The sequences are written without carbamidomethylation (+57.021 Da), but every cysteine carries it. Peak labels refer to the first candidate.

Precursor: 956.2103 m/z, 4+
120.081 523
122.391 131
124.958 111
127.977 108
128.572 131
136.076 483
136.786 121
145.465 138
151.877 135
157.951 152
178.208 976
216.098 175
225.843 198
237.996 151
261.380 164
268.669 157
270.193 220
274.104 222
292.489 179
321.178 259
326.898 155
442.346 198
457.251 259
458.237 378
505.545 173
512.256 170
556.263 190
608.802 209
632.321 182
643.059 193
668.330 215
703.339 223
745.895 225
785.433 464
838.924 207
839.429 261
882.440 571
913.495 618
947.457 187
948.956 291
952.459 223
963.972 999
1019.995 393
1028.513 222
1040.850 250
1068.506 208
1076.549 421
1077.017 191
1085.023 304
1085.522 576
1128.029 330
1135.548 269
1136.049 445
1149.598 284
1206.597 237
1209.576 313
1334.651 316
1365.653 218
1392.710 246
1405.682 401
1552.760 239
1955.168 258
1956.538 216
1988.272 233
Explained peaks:
  120.081 F immonium
  136.076 Y immonium
  216.098 TN internal
  270.193 b2
  274.104 SAD internal
  321.178 y3
  457.251 b7^2+
  458.237 y4
  632.321 y11^2+
  703.339 b11^2+
  745.895 y13^2+
  785.433 b6
  838.924 y15^2+
  839.429 y15^2+ iso1
  882.440 y16^2+
  913.495 b7
  963.972 y17^2+
  1076.549 b8
  1085.023 y19^2+
  1085.522 y19^2+ iso1
  1135.548 y20^2+
  1136.049 y20^2+ iso1
  1149.598 y10
  1334.651 b10
  1405.682 b11
  1552.760 b12
Putative peptide: IRLWTDQYEEAFTNQYSADVQNALEQHLHSSK (prob. 0.99)
PTMs: none
Formula: C168H249N47O56
Explained intensity: 53%
Bond coverage: 16 of 31
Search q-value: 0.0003
Protein: Histone-lysine N-methyltransferase SETD5 (SETD5, Q9C0A6)
Location: 210-241
Taxon: Homo sapiens
Precursor neutral mass: 3820.812 Da
Order not fixed by the main ion series: I1-R2, L3-D6, N14-Q15, A18-D19, V20-Q21, A23-L28, S30-K32

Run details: Source organism: Homo sapiens. The sample: material: cells; genotype: overexpression of Flag-tagged SETD5 and OGT; treatment: Thiamet-G (OGA inhibitor); extract: anti-FLAG immunoprecipitation, SETD5 gel band in-gel tryptic digest. Proteins were proteolysed with trypsin. Instrument: Orbitrap Fusion Lumos, HCD.